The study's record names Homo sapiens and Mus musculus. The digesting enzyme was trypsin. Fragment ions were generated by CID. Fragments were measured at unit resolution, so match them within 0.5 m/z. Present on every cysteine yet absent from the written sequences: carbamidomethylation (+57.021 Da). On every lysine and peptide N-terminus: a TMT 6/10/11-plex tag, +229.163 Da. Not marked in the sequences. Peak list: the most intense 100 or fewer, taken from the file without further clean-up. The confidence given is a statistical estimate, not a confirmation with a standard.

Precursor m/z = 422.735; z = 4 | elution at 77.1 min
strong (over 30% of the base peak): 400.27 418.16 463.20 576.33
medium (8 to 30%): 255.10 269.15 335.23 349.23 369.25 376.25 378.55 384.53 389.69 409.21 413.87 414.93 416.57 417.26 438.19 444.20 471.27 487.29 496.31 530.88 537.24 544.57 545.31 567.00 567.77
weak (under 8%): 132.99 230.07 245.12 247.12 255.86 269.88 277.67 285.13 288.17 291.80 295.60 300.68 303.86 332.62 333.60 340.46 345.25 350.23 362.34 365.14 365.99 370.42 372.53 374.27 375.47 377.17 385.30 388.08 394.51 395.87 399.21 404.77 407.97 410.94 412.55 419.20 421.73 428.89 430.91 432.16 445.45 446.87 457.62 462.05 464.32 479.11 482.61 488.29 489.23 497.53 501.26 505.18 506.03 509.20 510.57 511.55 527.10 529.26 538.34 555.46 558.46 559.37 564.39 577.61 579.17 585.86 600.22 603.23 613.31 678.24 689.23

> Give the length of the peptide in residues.
Its length is 10 residues.

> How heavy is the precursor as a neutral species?
M = (m/z − 1.00728) × 4 = 1686.911 Da.

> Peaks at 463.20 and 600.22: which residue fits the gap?
A gap of 137.02 fits histidine (H), residue mass 137.06.

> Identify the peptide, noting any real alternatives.
- IGHCMLFHSK	high, 99%

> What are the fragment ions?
[(376.25, "y1"), (463.20, "y2"), (600.22, "y3"), (430.91, "y5²⁺"), (496.31, "y6²⁺"), (576.33, "y7²⁺"), (400.27, "b2"), (537.24, "b3"), (269.15, "b3²⁺"), (349.23, "b4²⁺"), (471.27, "b6²⁺"), (418.16, "prec-H2O⁴⁺"), (377.17, "y1 iso1"), (464.32, "y2 iso1"), (538.34, "b3 iso1")]